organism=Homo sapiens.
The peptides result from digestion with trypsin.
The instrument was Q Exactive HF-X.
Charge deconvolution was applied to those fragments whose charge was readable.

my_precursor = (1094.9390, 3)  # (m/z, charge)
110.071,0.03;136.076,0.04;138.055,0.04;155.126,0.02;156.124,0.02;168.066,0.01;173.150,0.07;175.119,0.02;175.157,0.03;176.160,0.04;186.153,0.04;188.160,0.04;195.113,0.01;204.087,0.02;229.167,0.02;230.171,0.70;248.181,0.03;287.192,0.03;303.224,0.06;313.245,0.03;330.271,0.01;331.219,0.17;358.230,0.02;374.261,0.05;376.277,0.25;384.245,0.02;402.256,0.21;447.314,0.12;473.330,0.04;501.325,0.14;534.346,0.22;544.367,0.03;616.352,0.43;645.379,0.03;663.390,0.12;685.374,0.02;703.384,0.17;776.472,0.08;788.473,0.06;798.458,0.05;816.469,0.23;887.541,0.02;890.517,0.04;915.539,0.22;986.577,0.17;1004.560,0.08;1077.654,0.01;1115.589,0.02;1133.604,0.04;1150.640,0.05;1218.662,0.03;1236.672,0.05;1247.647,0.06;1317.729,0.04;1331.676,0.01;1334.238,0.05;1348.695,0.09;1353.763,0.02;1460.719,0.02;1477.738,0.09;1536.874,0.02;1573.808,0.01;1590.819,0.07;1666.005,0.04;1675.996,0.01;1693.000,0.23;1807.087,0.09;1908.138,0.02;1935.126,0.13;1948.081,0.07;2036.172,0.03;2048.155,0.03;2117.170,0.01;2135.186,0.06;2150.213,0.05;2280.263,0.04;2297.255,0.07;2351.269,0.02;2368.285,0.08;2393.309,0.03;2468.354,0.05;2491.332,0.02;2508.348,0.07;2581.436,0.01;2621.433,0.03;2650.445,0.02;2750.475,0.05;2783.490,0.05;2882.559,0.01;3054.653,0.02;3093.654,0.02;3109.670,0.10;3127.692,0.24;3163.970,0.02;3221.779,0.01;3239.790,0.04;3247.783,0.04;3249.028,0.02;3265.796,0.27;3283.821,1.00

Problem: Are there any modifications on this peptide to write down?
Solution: Yes. Modification(s): a TMT 6/10/11-plex tag on the N-terminus, a TMT 6/10/11-plex tag on K12 and a TMT 6/10/11-plex tag on K24.

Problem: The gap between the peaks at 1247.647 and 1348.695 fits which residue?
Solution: The separation is 101.048, consistent with threonine (T) at residue mass 101.048.

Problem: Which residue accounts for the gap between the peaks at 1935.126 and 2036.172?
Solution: The observed gap, 101.046, agrees with the residue mass of threonine (T), 101.048.

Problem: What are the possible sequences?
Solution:
  (tmt)-TAVDSLVAYSVK(tmt)IETNENNLESAK(tmt) (0.99)

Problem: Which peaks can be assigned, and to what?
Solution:
imm. Y	136.076
intact tag	230.171
a1	303.224
b1	331.219
a2	374.261
y1	376.277
b2-H2O	384.245
b2	402.256
y2	447.314
a3	473.330
b3	501.325
y3	534.346
internal SVK(tmt)	544.367
b4	616.352
y4-H2O	645.379
y4	663.390
b5-H2O	685.374
b5	703.384
y5	776.472
a6	788.473
b6-H2O	798.458
b6	816.469
a7	887.541
y6	890.517
b7	915.539
b8	986.577
y7	1004.560
y8-H2O	1115.589
y8	1133.604
b10-H2O	1218.662
b10	1236.672
y9	1247.647
b11-H2O	1317.729
y10-NH3	1331.676
y20++	1334.238
y10	1348.695
y11-NH3	1460.719
y11	1477.738
y12-NH3	1573.808
y12	1590.819
b12	1693.000
b14	1935.126
y13	1948.081
b15	2036.172
y15-NH3	2117.170
b16	2150.213
y16	2297.255
y17-NH3	2351.269
y17	2368.285
b18	2393.309
y20-NH3	2650.445

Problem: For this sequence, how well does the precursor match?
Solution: The error is -0.4 ppm relative to the theoretical m/z of 1094.9394.

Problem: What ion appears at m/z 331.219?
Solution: Peak at m/z 331.219, assigned b1: the first residue (T), charge 1+.